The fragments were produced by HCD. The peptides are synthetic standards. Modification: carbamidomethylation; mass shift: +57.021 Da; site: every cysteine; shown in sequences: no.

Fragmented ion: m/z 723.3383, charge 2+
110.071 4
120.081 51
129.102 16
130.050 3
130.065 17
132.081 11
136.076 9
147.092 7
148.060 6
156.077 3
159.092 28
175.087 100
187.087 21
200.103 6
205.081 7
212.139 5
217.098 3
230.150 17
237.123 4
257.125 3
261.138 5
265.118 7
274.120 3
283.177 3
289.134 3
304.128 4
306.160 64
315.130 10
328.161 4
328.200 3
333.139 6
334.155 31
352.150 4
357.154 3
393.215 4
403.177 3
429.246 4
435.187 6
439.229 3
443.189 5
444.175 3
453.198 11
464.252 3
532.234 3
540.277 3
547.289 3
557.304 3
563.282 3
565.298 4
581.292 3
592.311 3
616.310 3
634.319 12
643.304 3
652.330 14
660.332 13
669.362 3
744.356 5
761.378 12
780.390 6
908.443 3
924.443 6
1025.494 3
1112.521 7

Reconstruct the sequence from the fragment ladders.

For the precursor at m/z 723.3383 in charge state 2+, the neutral mass is 1444.662 Da.

y ions, from the C-terminus, starting at water plus a proton (19.018):
y1 148.060: +129.042 = E
y2 205.081: +57.021 = G
y3 333.139: +128.058 = Q
y5 532.234: +199.095 = perhaps A + Q (order unknown)
y6 660.332: +128.098 = K
y7 761.378: +101.046 = T
y8 924.443: +163.065 = Y
y9 1025.494: +101.051 = T
y10 1112.521: +87.027 = S
MH+ - last y ion: 333.15 = perhaps F + W (order unknown)

Sequence with mass gaps: {333.15}STYTK{199.095}QGE.

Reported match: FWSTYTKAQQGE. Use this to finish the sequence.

FW weighs 333.148, for the gap of 333.15.
AQ weighs 199.096, for the gap of 199.095.
Total: 1444.662 Da calculated, 1444.662 Da from the precursor.

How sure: 0.99
Assigned peaks:
- y1 +E, 148.060
- y2 +G, 205.081
- y3 +Q, 333.139
- y5 +AQ, 532.234
- y6 +K, 660.332
- y7 +T, 761.378
- y8 +Y, 924.443
- y9 +T, 1025.494
- y10 +S, 1112.521
- b2 +FW, 334.155
- y1-H2O, 130.050
- y3-H2O, 315.130
- y4-H2O, 443.189
- y4-NH3, 444.175
- y6-NH3, 643.304
- y7-NH3, 744.356
- b3-H2O, 403.177
- a2, 306.160
- AQ internal, 200.103
- TK-H2O internal, 212.139
- TK internal, 230.150
- TY-CO internal, 237.123
- QQ internal, 257.125
- TY internal, 265.118
- WS internal, 274.120
- AQQ internal, 328.161
- KAQ internal, 328.200
- STY internal, 352.150
- YTK internal, 393.215
- TKAQ internal, 429.246
- STYT internal, 453.198
- YTKA internal, 464.252
- immonium F, 120.081
- immonium Y, 136.076
- immonium W, 159.092